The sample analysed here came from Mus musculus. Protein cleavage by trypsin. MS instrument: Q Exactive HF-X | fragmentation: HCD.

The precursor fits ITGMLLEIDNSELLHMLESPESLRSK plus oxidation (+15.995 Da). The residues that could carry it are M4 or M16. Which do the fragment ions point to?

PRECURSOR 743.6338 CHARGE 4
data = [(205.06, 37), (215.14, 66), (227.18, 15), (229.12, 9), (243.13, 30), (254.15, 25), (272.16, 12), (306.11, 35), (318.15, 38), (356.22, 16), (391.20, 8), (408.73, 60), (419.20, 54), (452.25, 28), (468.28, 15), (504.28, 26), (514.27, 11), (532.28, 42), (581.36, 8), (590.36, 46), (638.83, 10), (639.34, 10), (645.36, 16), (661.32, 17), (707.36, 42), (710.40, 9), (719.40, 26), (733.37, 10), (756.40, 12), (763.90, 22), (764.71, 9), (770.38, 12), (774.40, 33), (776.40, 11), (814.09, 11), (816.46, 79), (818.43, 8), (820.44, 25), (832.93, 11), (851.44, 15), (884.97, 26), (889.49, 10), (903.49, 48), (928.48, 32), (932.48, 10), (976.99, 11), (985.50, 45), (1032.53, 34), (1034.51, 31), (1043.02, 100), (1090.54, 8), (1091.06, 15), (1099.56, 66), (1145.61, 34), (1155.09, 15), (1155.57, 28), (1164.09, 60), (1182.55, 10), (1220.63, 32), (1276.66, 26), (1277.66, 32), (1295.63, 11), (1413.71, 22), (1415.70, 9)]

Evidence: y18^2+ at 1043.02, y19^2+ at 1099.56 and y20^2+ at 1164.09. Fits M4. Does not fit M16. Position of the modification: M4. Written out: ITGM[+15.9949]LLEIDNSELLHMLESPESLRSK.

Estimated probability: 0.99
Annotation:
ion	m/z
y18^2+	1043.02
y7	816.46
y19^2+	1099.56
b2	215.14
y20^2+	1164.09
y7^2+	408.73
b4	419.20
y8	903.49
y5	590.36
y17^2+	985.50
y12^2+	707.36
b5	532.28
internal GM[+15.9949]L	318.15
internal GM[+15.9949]	205.06
internal TGM[+15.9949]	306.11
y10	1145.61
y9	1032.53
b7	774.40
y21^2+	1220.63
y11 isotope	1277.66
y16^2+	928.48
y18-NH3^2+	1034.51
internal LE	243.13
y20-NH3^2+	1155.57
y8^2+	452.25
y11	1276.66
y6	719.40
a5	504.28
y15^2+	884.97
y14^2+	820.44
b3-H2O	254.15
y13^2+	763.90
y12	1413.71
b6	645.36
internal LLE	356.22
b5-CH4SO	468.28
internal LL	227.18
b3	272.16
b7-H2O	756.40
y17-NH3^2+	976.99
b5-H2O	514.27
y21^3+	814.09
y11^2+	638.83
y19^3+	733.37
internal ID	229.12
b6-CH4SO	581.36
a4	391.20